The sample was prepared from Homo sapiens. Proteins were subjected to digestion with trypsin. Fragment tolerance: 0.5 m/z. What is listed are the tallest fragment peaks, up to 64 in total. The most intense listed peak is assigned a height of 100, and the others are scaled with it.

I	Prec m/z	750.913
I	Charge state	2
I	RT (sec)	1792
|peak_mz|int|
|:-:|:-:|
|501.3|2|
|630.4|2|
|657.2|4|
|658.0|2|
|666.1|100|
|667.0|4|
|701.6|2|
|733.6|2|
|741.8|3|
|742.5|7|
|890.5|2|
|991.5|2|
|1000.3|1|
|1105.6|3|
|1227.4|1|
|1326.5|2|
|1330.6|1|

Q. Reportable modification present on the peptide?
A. No modification to report.

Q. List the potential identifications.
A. VAPQNTFLENIVR - 99%

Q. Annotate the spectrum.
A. y11(2+) (666.1), precursor-H2O(2+) (741.8), y9 (1105.6), y7 (890.5), y4 (501.3), b12 (1326.5), y5 (630.4)

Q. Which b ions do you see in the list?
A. b12.